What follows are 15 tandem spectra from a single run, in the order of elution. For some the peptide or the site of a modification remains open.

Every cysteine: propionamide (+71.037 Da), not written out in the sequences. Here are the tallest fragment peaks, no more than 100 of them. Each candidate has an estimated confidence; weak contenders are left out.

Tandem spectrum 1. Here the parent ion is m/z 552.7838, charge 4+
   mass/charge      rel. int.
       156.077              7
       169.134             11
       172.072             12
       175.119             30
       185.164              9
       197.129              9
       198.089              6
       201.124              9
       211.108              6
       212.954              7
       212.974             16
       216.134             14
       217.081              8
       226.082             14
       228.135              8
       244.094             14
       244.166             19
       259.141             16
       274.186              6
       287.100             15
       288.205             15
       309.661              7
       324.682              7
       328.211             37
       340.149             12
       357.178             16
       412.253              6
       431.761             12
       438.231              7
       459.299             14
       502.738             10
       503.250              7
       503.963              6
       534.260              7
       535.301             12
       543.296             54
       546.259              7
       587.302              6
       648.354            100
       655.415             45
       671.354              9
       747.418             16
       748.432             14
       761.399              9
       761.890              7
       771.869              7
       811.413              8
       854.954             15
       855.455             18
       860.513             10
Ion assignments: b_2-NH3 211.108, b_2 228.135, y_2 244.166, int NGD 287.100, y_6++ 328.211, int PVSK 412.253, y_4 459.299, y_6 655.415
Proposed peptide: INGDVSTSSSKFEAEPVSKPK isolated at M+1, 0.85; alternatively IN[+0.9840]GDVSTSSSKFEAEPVSKPK, 0.05
Either deamidation, or the instrument picked a heavier isotope.
Modifications: none; Order not fixed by the main ion series: I1-N2, G3-E15, P16-V17, S18-K19, P20-K21

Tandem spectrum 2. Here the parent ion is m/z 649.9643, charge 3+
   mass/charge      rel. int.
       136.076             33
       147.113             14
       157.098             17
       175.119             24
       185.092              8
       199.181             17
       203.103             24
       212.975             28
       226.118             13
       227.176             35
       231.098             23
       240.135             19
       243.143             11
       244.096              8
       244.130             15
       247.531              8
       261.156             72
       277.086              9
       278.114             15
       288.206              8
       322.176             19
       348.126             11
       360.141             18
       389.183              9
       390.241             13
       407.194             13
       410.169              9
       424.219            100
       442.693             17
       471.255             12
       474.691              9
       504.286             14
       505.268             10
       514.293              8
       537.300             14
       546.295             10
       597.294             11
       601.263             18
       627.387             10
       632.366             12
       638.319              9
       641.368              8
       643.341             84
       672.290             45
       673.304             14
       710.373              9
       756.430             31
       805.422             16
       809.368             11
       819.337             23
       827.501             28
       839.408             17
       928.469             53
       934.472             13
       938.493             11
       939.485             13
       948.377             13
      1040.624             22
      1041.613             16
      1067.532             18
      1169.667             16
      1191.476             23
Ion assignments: y_1 175.119, int AGD 244.096, y_2 288.206, y_5++ 322.176, int EAM[+15.9949] 348.126, b_7++ 410.169, b_8++ 474.691, y_4 546.295, b_5 601.263, y_5 643.341, b_6 672.290, y_6 756.430, b_7 819.337, y_8 928.469, b_8 948.377, b_11 1191.476
Proposed peptide: REEGEAM[+15.9949]EAGDLPEELR isolated at M+1, 0.99
Modifications: oxidation on M7; Order not fixed by the main ion series: R1-E5, G10-D11

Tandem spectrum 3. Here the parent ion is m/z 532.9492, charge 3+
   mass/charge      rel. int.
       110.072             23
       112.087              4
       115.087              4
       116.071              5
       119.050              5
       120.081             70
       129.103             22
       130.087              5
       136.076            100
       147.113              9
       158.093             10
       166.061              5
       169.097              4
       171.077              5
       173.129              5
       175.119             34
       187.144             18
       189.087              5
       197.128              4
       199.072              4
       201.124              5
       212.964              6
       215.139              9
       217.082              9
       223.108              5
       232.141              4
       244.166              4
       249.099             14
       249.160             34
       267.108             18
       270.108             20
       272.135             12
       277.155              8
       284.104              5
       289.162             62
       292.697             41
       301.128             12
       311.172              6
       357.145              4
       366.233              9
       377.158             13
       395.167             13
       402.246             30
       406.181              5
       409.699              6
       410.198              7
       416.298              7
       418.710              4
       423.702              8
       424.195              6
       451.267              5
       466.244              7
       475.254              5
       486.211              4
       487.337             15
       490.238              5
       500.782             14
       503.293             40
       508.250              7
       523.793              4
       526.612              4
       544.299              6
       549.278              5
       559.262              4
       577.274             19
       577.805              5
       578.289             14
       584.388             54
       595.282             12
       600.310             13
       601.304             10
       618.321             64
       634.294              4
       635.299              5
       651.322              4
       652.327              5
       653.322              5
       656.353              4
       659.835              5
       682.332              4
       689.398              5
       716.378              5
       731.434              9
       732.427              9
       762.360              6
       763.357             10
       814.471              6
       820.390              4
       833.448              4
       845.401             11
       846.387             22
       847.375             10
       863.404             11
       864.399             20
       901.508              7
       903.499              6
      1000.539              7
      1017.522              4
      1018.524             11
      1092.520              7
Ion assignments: immonium H 110.072, immonium R-NH3 112.087, immonium F 120.081, y_1-NH3 158.093, y_1 175.119, b_2-H2O 249.099, b_2 267.108, int PGD 270.108, y_5++ 292.697, y_6++ 366.233, b_3-H2O 377.158, b_3 395.167, y_3 416.298, y_4 487.337, b_4-H2O 490.238, y_9++ 500.782, b_4 508.250, parent-NH3+++ 526.612, y_10++ 544.299, b_5-H2O 577.274, y_5 584.388, b_5 595.282, y_12-NH3++ 656.353, y_8 903.499
Proposed peptide: EHQISPGDFPALKR isolated at M+2, 0.99
Modifications: none; Order not fixed by the main ion series: E1-H2, G7-D8, L12-K13

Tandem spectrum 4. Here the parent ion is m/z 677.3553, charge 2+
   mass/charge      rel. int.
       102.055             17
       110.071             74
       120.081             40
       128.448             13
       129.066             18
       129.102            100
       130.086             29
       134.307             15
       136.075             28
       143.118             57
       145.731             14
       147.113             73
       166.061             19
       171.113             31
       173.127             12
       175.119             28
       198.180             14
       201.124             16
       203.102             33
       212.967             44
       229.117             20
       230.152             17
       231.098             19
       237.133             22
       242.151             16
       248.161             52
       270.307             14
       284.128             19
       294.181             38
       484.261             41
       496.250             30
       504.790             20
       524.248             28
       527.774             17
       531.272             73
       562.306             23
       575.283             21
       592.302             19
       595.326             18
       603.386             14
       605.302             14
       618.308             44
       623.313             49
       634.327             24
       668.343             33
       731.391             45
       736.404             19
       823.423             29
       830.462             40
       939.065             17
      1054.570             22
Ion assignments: immonium E 102.055, immonium H 110.071, y_1-H2O 129.102, y_1-NH3 130.086, a_2 143.118, y_1 147.113, b_2 171.113, int LS-CO 173.127, int LS 201.124, int ET-CO 203.102, y_2-H2O 230.152, int ET 231.098, int HV 237.133, y_2 248.161, y_9++ 484.261, a_5 496.250, b_5 524.248, y_10++ 527.774, y_5 531.272, y_11++ 592.302, b_6-H2O 605.302, y_6 618.308, b_6 623.313, parent-H2O++ 668.343, y_7 731.391, b_7 736.404, b_8 823.423, y_8 830.462, y_10 1054.570
Proposed peptide: GIESHVLSPGETK, 0.99
Modifications: none; Specificity: one end was not made by the enzyme; Order not fixed by the main ion series: G1-I2, P9-E11

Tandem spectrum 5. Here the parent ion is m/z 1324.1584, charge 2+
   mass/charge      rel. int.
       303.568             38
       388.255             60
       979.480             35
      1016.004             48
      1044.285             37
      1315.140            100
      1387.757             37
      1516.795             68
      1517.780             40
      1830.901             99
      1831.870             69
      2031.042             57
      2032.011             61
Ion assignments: y_4 388.255, y_19++ 1016.004, parent-NH3++ 1315.140, y_13 1387.757, y_14 1516.795, y_17 1830.901, y_19 2031.042
Proposed peptide: GTEQSITVAQDEGIRPNTTMEGLAK isolated at M+1, 0.60

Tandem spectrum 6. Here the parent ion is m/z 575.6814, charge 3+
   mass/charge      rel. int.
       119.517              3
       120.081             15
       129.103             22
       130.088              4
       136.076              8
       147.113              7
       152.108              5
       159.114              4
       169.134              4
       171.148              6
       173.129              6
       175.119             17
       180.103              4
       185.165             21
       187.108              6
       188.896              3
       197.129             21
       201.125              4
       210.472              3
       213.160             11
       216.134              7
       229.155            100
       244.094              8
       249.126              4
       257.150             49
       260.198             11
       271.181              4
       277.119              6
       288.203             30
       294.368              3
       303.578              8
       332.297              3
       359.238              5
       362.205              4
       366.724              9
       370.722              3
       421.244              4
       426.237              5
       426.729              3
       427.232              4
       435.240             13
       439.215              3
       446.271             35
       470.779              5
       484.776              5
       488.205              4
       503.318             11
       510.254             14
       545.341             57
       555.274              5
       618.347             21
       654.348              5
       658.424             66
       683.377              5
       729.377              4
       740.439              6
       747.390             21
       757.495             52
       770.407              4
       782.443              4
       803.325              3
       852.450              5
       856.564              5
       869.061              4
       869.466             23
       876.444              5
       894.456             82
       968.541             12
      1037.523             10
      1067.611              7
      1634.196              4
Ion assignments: a_2 159.114, y_1 175.119, b_2 187.108, y_2 288.203, y_3 359.238, b_7-NH3++ 362.205, b_7++ 370.722, b_8-H2O++ 426.237, b_8-NH3++ 426.729, b_8++ 435.240, y_4 446.271, b_9++ 484.776, y_5 545.341, int PTLNE 555.274, int PTLNEV 654.348, y_6 658.424, b_7 740.439, y_7 757.495, b_8-NH3 852.450, y_8 856.564, b_8 869.466, b_9 968.541, b_10 1067.611
Proposed peptide: VSKPTLNEVVIVSAIR, 0.99
Modifications: none; Specificity: one end was not made by the enzyme; Order not fixed by the main ion series: V1-S2, K3-N7

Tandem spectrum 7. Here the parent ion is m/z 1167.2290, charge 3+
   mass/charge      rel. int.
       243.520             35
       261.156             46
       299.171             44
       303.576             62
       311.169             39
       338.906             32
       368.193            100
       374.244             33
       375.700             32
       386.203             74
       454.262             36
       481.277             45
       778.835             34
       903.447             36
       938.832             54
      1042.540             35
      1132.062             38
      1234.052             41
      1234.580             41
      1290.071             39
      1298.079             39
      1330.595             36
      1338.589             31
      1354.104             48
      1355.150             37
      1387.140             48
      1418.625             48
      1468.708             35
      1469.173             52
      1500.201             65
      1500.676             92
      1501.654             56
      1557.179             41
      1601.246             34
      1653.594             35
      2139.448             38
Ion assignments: y_2 261.156, b_3 299.171, y_5-NH3++ 311.169, b_4-H2O 368.193, y_3 374.244, b_4 386.203, b_5-H2O 481.277, b_8 903.447, y_9 1042.540, y_19++ 1132.062, y_21++ 1234.052, y_22++ 1298.079, b_23++ 1338.589, y_23-NH3++ 1354.104, y_25++ 1500.201
Proposed peptide: GLQSIFQEQGM[+15.9949]TESVHTWQDHGYLATYINK isolated at M+2, 0.70; alternatively GLQSIFQEQGMTESVHTW[+15.9949]QDHGYLATYINK isolated at M+2, 0.15
The site of the modification is ambiguous.

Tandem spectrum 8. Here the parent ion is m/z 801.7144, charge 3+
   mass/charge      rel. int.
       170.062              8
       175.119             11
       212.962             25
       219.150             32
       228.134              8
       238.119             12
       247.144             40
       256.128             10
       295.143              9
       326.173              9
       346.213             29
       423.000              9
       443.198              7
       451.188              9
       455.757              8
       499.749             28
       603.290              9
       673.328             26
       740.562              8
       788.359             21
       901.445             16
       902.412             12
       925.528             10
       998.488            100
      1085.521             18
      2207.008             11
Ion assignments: y_1 175.119, a_2 219.150, int PAS-H2O 238.119, b_2 247.144, int PAS 256.128, int PLD 326.173, b_3 346.213, y_8++ 499.749, y_5 673.328, y_6 788.359, y_7 901.445, y_8 998.488, y_9 1085.521
Proposed peptide: FVVIQNEDM[+15.9949]GPASPLDSTFYR isolated at M+1, 0.75; alternatively FVVIQN[+0.9840]EDM[+15.9949]GPASPLDSTFYR, 0.10
Either deamidation, or the instrument picked a heavier isotope.

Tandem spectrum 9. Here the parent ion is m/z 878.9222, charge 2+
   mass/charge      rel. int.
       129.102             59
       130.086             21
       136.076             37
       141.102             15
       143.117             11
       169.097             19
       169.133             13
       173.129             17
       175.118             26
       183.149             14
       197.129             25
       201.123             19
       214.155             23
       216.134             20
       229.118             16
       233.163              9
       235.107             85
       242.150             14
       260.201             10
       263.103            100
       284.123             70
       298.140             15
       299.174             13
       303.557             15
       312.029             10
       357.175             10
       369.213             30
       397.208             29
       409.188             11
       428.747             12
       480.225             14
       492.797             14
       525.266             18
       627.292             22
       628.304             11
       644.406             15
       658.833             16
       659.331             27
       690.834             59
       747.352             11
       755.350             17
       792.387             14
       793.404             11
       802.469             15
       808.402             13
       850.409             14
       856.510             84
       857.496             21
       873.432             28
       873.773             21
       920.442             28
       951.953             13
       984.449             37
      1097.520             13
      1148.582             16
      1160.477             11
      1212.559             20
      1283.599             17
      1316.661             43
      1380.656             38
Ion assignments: y_1 175.118, a_2 235.107, b_2 263.103, int PAD 284.123, int DIQ 357.175, int LPAD 397.208, y_3 409.188, y_4 480.225, int PADIQ 525.266, y_5 627.292, y_12-CH4SO++ 658.833, y_12-CH4SO++ M+1 659.331, y_12++ 690.834, y_6 755.350, y_8 984.449, y_9 1097.520, y_10 1212.559, y_11 1283.599, y_12-CH4SO 1316.661, y_12 1380.656
Proposed peptide: DFLPADIQTQFAM[+15.9949]SR isolated at M+1, 0.99
Modifications: oxidation on M13; Order not fixed by the main ion series: D1-F2, Q8-T9, M13-S14

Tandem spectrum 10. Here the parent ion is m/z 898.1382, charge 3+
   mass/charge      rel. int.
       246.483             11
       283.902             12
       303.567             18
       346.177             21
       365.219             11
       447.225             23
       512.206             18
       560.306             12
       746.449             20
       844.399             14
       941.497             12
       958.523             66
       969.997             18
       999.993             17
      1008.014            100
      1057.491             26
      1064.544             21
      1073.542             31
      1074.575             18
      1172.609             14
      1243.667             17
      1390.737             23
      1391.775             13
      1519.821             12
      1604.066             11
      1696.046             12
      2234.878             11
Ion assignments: b_3-H2O 346.177, y_7-NH3++ 365.219, int ADIF 447.225, int PGNGAD 512.206, y_7 746.449, y_9-NH3 941.497, y_9 958.523, y_20++ 1008.014, y_21++ 1064.544, b_11 1073.542, y_11 1172.609, y_12 1243.667, y_13 1390.737
Proposed peptide: VTYSLLPGNGADIFAVDPDSGKVTVR isolated at M+1, 0.90
Modifications: none; Order not fixed by the main ion series: V1-L5, P7-A11, D12-I13, V16-D17, P18-D19, S20-R26

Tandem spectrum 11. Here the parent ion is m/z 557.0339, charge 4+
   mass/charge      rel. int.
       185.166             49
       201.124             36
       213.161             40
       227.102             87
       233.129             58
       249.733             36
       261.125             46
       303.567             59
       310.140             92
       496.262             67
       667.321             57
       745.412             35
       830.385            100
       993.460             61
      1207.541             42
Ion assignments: a_2 185.166, b_2 213.161, int PY-CO 233.129, int PY 261.125, y_4 496.262, y_6 667.321, y_7 830.385, y_8 993.460
Proposed peptide: VLDAMLPYLVNYYGNPHSR isolated at M+3, 0.85
Modifications: none; Order not fixed by the main ion series: V1-L2, D3-N11, G14-N15, P16-R19

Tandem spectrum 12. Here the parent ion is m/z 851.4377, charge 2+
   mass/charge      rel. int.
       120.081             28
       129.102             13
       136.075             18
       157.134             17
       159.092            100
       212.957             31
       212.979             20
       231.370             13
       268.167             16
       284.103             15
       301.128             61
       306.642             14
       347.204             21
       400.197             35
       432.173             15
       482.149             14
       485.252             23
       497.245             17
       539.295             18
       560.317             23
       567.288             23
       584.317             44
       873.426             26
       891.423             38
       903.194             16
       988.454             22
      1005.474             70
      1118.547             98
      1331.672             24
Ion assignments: a_2 157.134, immonium W 159.092, int WN 301.128, y_3 347.204, int WNV 400.197, b_4 485.252, y_5 560.317, b_5-NH3 567.288, b_5 584.317, y_7-H2O 873.426, y_7 891.423, y_8-NH3 988.454, y_8 1005.474, y_9 1118.547, y_11 1331.672
Proposed peptide: AIWNVINW[+15.9949]ENVTAR, 0.75

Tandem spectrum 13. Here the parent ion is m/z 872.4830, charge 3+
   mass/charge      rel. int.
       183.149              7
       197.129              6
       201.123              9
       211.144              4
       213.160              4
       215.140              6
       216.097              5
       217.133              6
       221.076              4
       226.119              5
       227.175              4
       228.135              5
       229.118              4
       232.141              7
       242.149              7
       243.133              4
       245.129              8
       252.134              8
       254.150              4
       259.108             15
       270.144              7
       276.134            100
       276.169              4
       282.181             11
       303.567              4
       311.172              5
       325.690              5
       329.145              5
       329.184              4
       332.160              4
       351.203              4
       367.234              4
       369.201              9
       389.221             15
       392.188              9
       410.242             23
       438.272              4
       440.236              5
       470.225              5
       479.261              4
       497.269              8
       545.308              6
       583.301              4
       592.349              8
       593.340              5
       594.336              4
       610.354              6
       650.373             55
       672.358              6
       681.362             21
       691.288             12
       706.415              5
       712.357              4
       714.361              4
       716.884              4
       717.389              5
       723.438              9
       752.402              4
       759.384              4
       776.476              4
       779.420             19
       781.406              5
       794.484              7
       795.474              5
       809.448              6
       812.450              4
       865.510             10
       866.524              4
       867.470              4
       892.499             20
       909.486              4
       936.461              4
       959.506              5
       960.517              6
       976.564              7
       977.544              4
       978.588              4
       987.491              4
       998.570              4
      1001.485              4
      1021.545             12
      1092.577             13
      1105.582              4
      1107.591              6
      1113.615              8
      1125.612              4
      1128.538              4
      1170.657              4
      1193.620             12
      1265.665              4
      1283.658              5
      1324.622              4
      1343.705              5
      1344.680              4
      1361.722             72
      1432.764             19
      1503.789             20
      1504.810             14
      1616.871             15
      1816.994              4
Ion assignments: int LP-CO 183.149, int SI 201.123, int LP 211.144, int EL-CO 215.140, int QS 216.097, int IL 227.175, y_2 232.141, int QL 242.149, int EL 243.133, int PAT-H2O 252.134, b_2-NH3 259.108, int PAT 270.144, b_2 276.134, int LPA 282.181, int AAPA 311.172, y_6++ 325.690, int LQS 329.184, y_3 369.201, b_3 389.221, int QLPA 410.242, y_4 440.236, int PATAE 470.225, int PALQS 497.269, int PALQSI 610.354, y_6 650.373, y_13-H2O++ 672.358, y_13++ 681.362, y_14++ 716.884, y_14++ M+1 717.389, y_15++ 752.402, y_7 779.420, b_8-H2O 867.470, y_8 892.499, b_9 998.570, y_9 1021.545, y_10 1092.577, y_22++ 1113.615, y_11 1193.620, y_13-H2O 1343.705, y_13-NH3 1344.680, y_13 1361.722, y_14 1432.764, y_15 1503.789, y_16 1616.871, y_18 1816.994
Proposed peptide: FQLPALQSILAAPATAELEPLAHGR isolated at M+1, 0.99
Modifications: none; Order not fixed by the main ion series: F1-Q2, P4-Q7, S8-I9, P13-A14, P20-L21, G24-R25

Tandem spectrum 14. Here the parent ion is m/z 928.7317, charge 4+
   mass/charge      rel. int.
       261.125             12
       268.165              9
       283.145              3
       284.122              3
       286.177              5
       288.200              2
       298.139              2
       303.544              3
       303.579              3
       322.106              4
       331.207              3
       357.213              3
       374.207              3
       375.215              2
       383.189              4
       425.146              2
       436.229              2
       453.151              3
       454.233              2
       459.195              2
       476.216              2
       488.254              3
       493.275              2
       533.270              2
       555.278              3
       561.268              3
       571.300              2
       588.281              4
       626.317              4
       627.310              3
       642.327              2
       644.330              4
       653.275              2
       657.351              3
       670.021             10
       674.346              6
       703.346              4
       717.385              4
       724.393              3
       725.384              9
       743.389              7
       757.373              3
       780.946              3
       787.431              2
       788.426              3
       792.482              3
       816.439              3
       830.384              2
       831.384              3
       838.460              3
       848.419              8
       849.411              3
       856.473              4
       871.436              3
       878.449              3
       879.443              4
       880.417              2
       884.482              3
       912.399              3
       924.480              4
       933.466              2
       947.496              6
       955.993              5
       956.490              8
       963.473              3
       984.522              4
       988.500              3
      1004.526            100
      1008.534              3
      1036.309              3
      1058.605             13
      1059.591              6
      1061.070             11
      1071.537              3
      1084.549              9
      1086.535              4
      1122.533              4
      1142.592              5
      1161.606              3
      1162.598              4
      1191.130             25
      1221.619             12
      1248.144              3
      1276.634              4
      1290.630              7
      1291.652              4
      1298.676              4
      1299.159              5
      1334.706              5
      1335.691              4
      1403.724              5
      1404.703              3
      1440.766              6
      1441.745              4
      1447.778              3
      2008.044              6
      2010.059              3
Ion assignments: int PY 261.125, b_3-H2O 268.165, b_3 286.177, y_3 331.207, b_4 357.213, int PYI 374.207, int TNPY 476.216, b_6-H2O 555.278, int PGSGYV 561.268, b_7-H2O 626.317, b_7 644.330, y_19+++ 670.021, y_7 717.385, y_13++ 724.393, b_8-H2O 725.384, b_8 743.389, b_9-H2O 838.460, y_8 848.419, b_9 856.473, y_26+++ 933.466, y_9 947.496, y_18++ 955.993, y_18++ M+1 956.490, b_11 984.522, y_19++ 1004.526, y_20++ 1061.070, y_10 1084.549, y_21++ 1142.592, y_22++ 1191.130, y_11 1221.619, y_23++ 1248.144, y_24++ 1298.676, y_12 1334.706, y_13 1447.778, y_19 2008.044
Proposed peptide: ATLATDAVIGAMTNPYIPGSGYVLLHHVMGSLEGVR isolated at M+1, 0.98
Modifications: none; Order not fixed by the main ion series: A1-L3, T5-A7, G19-V23, G30-E33, G34-R36

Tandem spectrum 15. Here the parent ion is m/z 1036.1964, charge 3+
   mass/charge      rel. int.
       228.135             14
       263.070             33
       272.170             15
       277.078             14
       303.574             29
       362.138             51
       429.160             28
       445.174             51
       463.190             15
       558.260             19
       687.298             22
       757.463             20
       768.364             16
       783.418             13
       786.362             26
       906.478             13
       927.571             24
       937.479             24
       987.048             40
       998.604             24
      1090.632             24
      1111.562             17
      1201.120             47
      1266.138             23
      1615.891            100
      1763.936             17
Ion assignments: int NL 228.135, b_2 263.070, b_3 362.138, int PSED 429.160, b_4-H2O 445.174, b_4 463.190, b_5-H2O 558.260, b_6-H2O 687.298, y_7 757.463, y_9 927.571, y_18++ 987.048, y_10 1090.632, y_22++ 1201.120, y_15 1615.891
Proposed peptide: M[+15.9949]DVTIEPSEDPLFPADELYGIVGANLKR isolated at M+1, 0.90
Modifications: oxidation on M1; Order not fixed by the main ion series: M1-D2, I5-E6, P7-D10, P11-F13, P14-L18, G20-I21, V22-R28

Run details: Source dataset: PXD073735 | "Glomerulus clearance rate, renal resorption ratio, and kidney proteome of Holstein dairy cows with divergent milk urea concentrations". Derived from Bos taurus. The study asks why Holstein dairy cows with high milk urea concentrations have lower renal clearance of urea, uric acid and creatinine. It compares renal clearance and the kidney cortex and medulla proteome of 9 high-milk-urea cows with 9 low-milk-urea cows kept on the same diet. Enzyme: trypsin. Mass spectrometer: Q Exactive HF.